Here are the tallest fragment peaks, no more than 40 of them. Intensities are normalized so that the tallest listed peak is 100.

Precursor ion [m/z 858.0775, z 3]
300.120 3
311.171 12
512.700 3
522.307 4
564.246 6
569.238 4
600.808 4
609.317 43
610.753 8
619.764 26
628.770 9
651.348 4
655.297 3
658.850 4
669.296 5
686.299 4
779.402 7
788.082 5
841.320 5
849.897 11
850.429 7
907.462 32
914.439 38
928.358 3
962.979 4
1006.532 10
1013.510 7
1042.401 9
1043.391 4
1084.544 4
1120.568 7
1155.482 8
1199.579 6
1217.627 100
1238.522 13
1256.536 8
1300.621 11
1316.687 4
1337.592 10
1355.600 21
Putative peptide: GTGMNHDGASGGLTVPNVGAQEALYR
Conf.: 0.99
Modified residues: none
Monoisotopic mass: 2571.2136 Da
Intensity explained: 76%
Bonds covered: 13 of 25
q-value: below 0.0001
Neutral mass: 2571.211 Da
Stretches of unproven order: G1-A9, A23-R26
Peak assignments: 311.17: internal VPN; 512.70: b12-H2O++; 522.31: y4; 569.24: b13-H2O++; 600.81: y11-NH3++; 609.32: y11++; 619.76: b14-H2O++; 628.77: b14++; 651.35: y5; 658.85: y12++; 669.30: b15-H2O++; 779.40: y6; 841.32: b9; 850.43: y7; 907.46: y8; 928.36: b10; 1006.53: y9; 1042.40: b12; 1120.57: y10; 1155.48: b13; 1217.63: y11; 1238.52: b14-H2O; 1256.54: b14; 1316.69: y12; 1337.59: b15-H2O; 1355.60: b15
Another precursor seems to contribute: TESVTDAVPDVMEAPR, 2+, precursor 858.91. Ions: 914.44: y8; 1013.51: y9; 1084.54: y10; 1199.58: y11; 1300.62: y12

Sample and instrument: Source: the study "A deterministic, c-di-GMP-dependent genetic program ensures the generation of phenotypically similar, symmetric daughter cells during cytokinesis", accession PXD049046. Biological source: Myxococcus xanthus. Recorded for this sample: material: cells; treatment: biotin 100 µM and cephalexin 35 µg/ml; time: 4 h; medium: 1% CTT liquid medium; extract: streptavidin enrichment of biotinylated proteins, on-bead tryptic digest. Peptides were produced with trypsin as the protease. MS/MS on Orbitrap Exploris 480, fragmentation by HCD.